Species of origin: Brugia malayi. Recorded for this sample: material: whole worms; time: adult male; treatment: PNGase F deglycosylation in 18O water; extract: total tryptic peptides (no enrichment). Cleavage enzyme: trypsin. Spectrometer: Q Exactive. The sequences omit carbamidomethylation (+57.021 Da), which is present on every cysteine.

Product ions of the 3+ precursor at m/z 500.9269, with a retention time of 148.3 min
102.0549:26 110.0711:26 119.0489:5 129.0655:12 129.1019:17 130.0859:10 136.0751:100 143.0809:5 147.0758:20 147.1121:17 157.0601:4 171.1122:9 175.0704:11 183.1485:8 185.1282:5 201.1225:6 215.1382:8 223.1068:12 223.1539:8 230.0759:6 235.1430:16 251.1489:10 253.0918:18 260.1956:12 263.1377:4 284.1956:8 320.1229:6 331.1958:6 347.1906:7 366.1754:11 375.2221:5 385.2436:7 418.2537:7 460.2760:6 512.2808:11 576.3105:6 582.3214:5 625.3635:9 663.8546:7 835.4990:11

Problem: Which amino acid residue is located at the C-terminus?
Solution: K (lysine).

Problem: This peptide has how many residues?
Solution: Length: 13 residues.

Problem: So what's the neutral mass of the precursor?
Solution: The expression (m/z − 1.00728) × 3 evaluates to 1499.759 Da.

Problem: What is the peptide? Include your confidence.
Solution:
1) SSYVNDPILHDLK (99%)

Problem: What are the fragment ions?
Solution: imm Y (136.0751), imm H (110.0711), a2 (147.0758), internal HD (253.0918), y1 (147.1121), y1-18 (129.1019), internal YV-28 (235.1430), y2 (260.1956), y7 (835.4990), internal LHD (366.1754), b2 (175.0704), y4 (512.2808), internal LH (251.1489), y1-17 (130.0859), y5 (625.3635), internal LH-28 (223.1539), y7^2 (418.2537), y11^2 (663.8546), b3-18 (320.1229), internal ND (230.0759), internal PILHD (576.3105), y10^2 (582.3214), y3 (375.2221), internal YV (263.1377), b2-18 (157.0601)

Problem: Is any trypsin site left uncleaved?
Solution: Missed sites: 0.